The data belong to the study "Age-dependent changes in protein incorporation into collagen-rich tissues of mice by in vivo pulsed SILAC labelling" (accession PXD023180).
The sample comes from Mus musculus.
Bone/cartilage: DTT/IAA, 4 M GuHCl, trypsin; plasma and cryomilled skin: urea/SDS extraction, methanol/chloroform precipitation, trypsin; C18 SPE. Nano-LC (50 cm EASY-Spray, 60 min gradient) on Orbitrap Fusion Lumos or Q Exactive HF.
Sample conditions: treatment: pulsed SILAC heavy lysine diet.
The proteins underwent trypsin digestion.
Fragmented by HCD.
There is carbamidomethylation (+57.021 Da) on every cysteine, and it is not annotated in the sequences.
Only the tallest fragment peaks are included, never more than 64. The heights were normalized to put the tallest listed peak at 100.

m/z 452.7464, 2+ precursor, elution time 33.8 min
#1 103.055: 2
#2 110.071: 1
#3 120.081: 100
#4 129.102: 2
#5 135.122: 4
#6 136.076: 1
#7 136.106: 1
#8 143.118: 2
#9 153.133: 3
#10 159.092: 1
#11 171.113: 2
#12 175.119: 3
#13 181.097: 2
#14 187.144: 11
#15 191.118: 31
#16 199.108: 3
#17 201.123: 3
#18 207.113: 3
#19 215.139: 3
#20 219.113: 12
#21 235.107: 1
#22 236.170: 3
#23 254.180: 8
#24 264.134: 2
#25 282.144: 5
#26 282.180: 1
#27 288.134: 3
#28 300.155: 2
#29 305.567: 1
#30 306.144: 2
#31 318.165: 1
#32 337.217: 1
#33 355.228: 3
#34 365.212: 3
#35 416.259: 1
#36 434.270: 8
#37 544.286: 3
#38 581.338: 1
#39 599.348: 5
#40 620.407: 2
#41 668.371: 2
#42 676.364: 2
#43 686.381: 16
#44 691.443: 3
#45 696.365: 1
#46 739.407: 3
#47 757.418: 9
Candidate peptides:
#1 FASLFDAK[+6.0201]	very strong, 99%
Molecular formula: C37[13C]6H63N9O12 | Calculated monoisotopic mass: 903.4797 Da | Precursor error: -1.7 ppm | Bond coverage: 4 of 7 | Organism: Mus musculus | Neutral mass: 903.478 Da | Order not fixed by the main ion series: L4-A7
Identified fragments:
y_1: 153.13
y_5: 599.35
y_6: 686.38
y_7: 757.42
b_2: 219.11
b_3: 306.14
y_1-H2O: 135.12
y_1-NH3: 136.11
y_5-H2O: 581.34
y_6-H2O: 668.37
y_7-H2O: 739.41
b_3-H2O: 288.13
a_2: 191.12
internal SL: 201.12
immonium F: 120.08